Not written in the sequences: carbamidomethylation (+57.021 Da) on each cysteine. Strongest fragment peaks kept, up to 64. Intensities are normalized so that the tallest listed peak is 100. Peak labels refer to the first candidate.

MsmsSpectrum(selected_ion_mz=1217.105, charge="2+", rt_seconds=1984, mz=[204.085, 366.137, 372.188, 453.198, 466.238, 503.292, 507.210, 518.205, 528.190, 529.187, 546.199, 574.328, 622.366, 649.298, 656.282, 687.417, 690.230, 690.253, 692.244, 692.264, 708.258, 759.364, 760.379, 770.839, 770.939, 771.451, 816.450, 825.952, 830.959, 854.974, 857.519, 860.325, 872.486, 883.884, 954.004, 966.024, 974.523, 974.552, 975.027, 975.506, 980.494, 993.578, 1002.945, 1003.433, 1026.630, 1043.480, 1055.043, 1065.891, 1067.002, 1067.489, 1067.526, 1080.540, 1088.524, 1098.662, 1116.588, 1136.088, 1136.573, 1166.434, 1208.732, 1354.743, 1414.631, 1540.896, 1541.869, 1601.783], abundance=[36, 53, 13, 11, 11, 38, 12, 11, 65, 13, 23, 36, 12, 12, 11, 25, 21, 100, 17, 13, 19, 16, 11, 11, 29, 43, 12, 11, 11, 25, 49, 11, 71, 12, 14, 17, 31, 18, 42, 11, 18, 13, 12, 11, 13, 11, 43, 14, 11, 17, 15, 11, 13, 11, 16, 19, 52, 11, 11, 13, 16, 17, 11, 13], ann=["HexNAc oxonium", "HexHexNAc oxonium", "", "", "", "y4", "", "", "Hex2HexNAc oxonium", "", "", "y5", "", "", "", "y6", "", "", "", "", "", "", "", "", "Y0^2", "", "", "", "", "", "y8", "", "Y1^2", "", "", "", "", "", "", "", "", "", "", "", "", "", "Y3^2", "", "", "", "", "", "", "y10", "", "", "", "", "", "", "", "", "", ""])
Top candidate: N(HexNAc2Hex3)LTNQLGLLAINTR [90%]
Formula: C100H173N23O46
Theoretical neutral mass: 2432.1905 Da
Intensity explained: 33%
Source protein: Myeloperoxidase (Mpo, P11247)
Protein's organism: Mus musculus
Precursor neutral mass: 2432.195 Da
Order taken from the database: N1-N4, Q5-L6, G7-L8, I11-R14

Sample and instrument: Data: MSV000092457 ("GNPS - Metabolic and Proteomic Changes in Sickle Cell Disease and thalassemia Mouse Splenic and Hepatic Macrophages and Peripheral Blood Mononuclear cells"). In terms of species, the sample is from Mus musculus. Sample conditions: material: spleen macrophages; health: beta-thalassemia; genotype: Hbbth3/+ (heterozygous beta1/beta2 globin deletion). For digestion, trypsin was used. The mass spectrometer was timsTOF Pro 2.